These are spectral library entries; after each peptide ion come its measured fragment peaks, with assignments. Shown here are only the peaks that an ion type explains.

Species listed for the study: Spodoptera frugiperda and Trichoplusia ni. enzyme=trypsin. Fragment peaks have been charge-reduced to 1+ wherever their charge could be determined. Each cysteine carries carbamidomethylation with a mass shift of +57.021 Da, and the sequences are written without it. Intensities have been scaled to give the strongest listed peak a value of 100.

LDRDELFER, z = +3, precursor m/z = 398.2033
175.119 ... 100 [y1+]
120.081 ... 95 [F immonium]
451.229 ... 39 [y3+]
629.288 ... 26 [b5+]
1079.510 ... 25 [y8+]
304.161 ... 23 [y2+]
601.292 ... 23 [a5+]
158.092 ... 18 [y1-NH3+]
964.487 ... 16 [y7+]
500.246 ... 11 [b4+]
516.205 ... 9 [int DRDE]
564.315 ... 9 [y4+]
387.161 ... 9 [int DRD]
201.123 ... 8 [a2+]
112.087 ... 7 [R-NH3 immonium]
287.133 ... 6 [y2-NH3+]
226.118 ... 5 [y3++]
Confidence: 99%

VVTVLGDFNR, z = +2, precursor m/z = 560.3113
171.149 ... 100 [a2+]
721.362 ... 86 [y6+]
921.478 ... 84 [y8+]
608.279 ... 68 [y5+]
436.230 ... 58 [y3+]
173.129 ... 57 [int VT-CO]
199.144 ... 52 [b2+]
282.181 ... 52 [b3-H2O+]
120.081 ... 39 [F immonium]
201.123 ... 36 [int VT]
175.119 ... 33 [y1+]
300.192 ... 29 [b3+]
820.432 ... 25 [y7+]
381.250 ... 12 [b4-H2O+]
185.165 ... 10 [int VL-CO]
183.113 ... 9 [int VT-H2O]
272.135 ... 9 [y2-NH3+]
173.056 ... 9 [int GD]
551.256 ... 8 [y4+]
213.160 ... 7 [int VL]
158.092 ... 7 [y1-NH3+]
704.336 ... 7 [y6-NH3+]
419.204 ... 6 [y3-NH3+]
314.207 ... 6 [int TVL]
1020.547 ... 6 [y9+]
286.139 ... 5 [int LGD]
145.061 ... 5 [int GD-CO]
591.250 ... 5 [y5-NH3+]
534.226 ... 5 [y4-NH3+]
904.453 ... 4 [y8-NH3+]
Confidence: 99%

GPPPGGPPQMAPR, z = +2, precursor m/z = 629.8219
1104.562 ... 100 [y11+]
127.087 ... 79 [a2+]
155.082 ... 76 [b2+]
1007.510 ... 68 [y10+]
175.119 ... 15 [y1+]
910.456 ... 15 [y9+]
796.414 ... 14 [y7+]
252.134 ... 12 [b3+]
853.437 ... 7 [y8+]
212.103 ... 5 [int PGG]
272.172 ... 5 [y2+]
699.361 ... 4 [y6+]
158.092 ... 3 [y1-NH3+]
195.113 ... 3 [int PP]
309.156 ... 3 [int PPGG]
343.208 ... 2 [y3+]
224.139 ... 2 [a3+]
Confidence: 99%